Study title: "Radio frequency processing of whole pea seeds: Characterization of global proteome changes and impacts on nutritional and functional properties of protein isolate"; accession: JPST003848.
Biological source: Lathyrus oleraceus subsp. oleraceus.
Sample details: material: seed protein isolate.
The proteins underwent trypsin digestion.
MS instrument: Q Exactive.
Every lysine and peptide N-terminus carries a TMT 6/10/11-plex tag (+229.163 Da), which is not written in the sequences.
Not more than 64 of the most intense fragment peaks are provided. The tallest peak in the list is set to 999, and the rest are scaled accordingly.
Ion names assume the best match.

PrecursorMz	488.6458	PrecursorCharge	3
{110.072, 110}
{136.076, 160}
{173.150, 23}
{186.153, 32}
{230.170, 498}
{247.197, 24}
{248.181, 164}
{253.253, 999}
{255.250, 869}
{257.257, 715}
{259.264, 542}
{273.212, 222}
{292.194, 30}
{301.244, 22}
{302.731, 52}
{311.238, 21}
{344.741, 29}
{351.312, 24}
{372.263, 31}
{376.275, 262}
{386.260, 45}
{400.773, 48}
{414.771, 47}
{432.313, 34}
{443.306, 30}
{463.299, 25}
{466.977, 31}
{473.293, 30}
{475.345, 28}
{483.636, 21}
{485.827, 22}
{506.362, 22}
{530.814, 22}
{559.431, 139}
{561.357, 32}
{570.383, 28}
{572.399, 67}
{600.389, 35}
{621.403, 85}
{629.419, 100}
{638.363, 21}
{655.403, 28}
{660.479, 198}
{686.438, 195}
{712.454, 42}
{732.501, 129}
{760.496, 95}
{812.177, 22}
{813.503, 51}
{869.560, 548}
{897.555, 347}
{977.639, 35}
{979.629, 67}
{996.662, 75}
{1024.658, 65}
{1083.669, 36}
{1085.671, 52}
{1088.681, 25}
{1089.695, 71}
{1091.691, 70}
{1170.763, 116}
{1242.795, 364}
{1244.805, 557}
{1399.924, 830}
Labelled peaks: 376.275 is y1, 475.345 is y2, 572.399 is y3, 629.419 is y4, 344.741 is b2 2+, 712.454 is y5-CH4SO, 813.503 is y6-CH4SO, 1024.658 is b6-CH4SO, 559.431 is a1, 660.479 is a2, 230.170 is cleaved tag
Best hit: KTM[+15.9949]GPVK - 0.90
PTMs: oxidation on M3
Precursor error: +0.4 ppm